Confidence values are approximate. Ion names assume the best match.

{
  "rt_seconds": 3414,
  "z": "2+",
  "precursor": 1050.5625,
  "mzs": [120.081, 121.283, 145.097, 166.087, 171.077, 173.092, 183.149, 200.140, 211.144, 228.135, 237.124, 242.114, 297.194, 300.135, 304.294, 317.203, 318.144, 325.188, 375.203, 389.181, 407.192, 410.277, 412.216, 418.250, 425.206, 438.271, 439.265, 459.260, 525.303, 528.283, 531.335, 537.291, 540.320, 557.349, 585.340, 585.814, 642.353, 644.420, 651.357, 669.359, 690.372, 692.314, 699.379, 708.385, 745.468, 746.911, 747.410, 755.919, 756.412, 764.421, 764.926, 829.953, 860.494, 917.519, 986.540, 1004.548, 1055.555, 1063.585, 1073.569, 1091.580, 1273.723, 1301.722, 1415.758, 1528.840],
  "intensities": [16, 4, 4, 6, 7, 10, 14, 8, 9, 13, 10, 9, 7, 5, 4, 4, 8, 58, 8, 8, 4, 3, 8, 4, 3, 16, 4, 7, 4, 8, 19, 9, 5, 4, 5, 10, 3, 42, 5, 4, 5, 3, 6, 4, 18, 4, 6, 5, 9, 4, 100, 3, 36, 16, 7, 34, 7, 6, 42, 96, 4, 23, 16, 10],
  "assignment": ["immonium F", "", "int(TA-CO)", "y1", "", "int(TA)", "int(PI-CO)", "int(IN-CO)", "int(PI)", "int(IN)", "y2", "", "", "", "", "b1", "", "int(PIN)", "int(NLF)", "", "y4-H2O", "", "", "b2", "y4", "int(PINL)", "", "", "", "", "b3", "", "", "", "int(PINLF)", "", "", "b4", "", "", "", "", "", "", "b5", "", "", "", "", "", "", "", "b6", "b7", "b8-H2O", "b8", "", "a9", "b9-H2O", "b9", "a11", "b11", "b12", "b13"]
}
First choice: [TMT6plex]-STLITDGSSPINLFSTAF (0.99)
Modified residues: a TMT 6/10/11-plex tag on the N-terminus
Monoisotopic mass: 2099.0989 Da
Mass error: +5.5 ppm
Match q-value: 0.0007
From protein: Major vault protein (Mvp, Q62667)
Specificity: one end was not made by the enzyme

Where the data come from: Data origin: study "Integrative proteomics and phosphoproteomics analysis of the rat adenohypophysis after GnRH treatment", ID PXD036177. Taxonomy: Rattus norvegicus. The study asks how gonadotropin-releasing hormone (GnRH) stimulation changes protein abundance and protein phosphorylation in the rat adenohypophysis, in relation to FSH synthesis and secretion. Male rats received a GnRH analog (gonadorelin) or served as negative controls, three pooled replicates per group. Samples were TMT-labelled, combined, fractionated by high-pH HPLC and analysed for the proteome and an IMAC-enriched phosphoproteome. Experimental condition: material: adenohypophysis; multiplexed conditions: negative control and GnRH (gonadorelin) treated. Proteolysis was carried out with trypsin. Spectra from Q Exactive HF, fragmentation method HCD.